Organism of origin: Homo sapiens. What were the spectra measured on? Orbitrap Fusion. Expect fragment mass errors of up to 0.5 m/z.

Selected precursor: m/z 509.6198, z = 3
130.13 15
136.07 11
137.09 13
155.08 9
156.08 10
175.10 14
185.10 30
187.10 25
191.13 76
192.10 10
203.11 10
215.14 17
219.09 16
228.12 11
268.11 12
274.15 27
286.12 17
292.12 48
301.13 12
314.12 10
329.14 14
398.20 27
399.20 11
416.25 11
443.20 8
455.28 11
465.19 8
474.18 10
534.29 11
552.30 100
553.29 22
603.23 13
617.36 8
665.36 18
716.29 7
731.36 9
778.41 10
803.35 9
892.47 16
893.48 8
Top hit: AFTTTLNLLPYHK(+8.01), probability 0.99
Mods: a heavy SILAC label on K13
Formula: C66[13C]6H111N15[15N]2O19
Calculated monoisotopic mass: 1525.8384 Da
Mass error: -0.6 ppm
Protein match: Nardilysin (NRDC, O43847)
Residues: 1136-1148
Observed mass: 1525.838 Da
Stretches of unproven order: A1-F2, T3-L6
Peak annotations: Y immonium at 136.07 | y1-H2O at 137.09 | y1 at 155.08 | a2 at 191.13 | b2 at 219.09 | y3^2+ at 228.12 | y2-H2O at 274.15 | y2 at 292.12 | y3 at 455.28 | y4-H2O at 534.29 | y4 at 552.30 | y4 M+1 at 553.29 | y5 at 665.36 | b7-H2O at 731.36 | y6 at 778.41 | y7 at 892.47 | y7 M+1 at 893.48